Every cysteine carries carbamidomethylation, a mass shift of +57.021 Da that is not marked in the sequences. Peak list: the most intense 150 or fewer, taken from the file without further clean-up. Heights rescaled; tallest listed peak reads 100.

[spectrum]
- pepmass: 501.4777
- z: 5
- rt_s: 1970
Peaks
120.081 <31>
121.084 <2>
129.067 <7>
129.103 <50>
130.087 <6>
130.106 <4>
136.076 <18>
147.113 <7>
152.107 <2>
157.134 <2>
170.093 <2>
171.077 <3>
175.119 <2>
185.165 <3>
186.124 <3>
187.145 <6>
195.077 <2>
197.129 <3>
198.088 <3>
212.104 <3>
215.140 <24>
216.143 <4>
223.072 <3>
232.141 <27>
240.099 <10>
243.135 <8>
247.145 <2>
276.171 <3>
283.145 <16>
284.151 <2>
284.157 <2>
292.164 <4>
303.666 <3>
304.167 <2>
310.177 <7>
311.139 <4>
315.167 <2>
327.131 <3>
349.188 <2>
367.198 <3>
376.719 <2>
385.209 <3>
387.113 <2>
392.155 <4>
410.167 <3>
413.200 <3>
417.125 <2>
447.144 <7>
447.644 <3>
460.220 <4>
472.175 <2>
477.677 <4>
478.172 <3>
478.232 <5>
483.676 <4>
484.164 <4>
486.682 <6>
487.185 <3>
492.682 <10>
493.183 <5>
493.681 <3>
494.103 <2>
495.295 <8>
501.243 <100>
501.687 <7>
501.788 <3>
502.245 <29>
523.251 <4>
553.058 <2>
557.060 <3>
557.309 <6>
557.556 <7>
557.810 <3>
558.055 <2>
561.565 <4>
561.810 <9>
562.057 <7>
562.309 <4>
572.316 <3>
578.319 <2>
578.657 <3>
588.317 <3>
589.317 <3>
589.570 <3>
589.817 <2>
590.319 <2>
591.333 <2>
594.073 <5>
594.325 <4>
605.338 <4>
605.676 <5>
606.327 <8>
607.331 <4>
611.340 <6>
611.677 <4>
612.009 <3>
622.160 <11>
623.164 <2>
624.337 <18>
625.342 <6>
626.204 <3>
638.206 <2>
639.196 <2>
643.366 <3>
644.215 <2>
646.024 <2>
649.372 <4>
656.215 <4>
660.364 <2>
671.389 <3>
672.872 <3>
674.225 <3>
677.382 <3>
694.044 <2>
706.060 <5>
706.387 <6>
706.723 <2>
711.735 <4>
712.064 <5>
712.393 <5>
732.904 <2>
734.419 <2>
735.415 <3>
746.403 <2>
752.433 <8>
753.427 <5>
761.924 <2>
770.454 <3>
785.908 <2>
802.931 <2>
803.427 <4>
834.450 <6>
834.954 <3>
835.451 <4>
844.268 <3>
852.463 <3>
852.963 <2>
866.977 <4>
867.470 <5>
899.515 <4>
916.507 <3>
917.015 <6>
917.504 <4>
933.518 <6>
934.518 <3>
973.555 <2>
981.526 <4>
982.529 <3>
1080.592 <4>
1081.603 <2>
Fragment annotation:
120.081  Imm-F
121.084  Imm-F 13C
129.103  y1-H2O
130.087  y1-NH3
130.106  y1-H2O 13C
136.076  Imm-Y
147.113  y1
215.140  a2
216.143  a2 13C
243.135  b2
292.164  y2-H2O
303.666  y5-H2O^2
304.167  y5-H2O^2 13C
310.177  y2
315.167  int(KEG)
349.188  int(GKY)
376.719  y6^2
478.232  int(EGKY)
495.295  y4
572.316  y9-H2O^2
578.319  y14^3
578.657  y14^3 13C
606.327  y5-H2O
607.331  y5-H2O 13C
611.340  y15^3
611.677  y15^3 13C
612.009  y15^3 13C2
624.337  y5
625.342  y5 13C
711.735  y18^3
712.064  y18^3 13C
712.393  y18^3 13C2
734.419  y6-H2O
752.433  y6
802.931  b14^2
803.427  b14^2 13C
866.977  y14^2
867.470  b15-H2O^2
899.515  b8
916.507  y15^2
Possible identities:
  LEQSTIVKERGTVYFKEGKYK | high, 99%
Elemental formula: C114H183N29O34 | Cleavages seen: 11 of 20 | Protein match: Peptidyl-prolyl cis-trans isomerase FKBP4 (FKBP4, Q02790) | Protein positions: 267-287 | Species: Homo sapiens | Residues the ladder does not order: L1-E2, S4-I6, E9-Y14, G18-K19

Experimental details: The sample comes from Homo sapiens. The peptides result from digestion with trypsin. These are HCD spectra.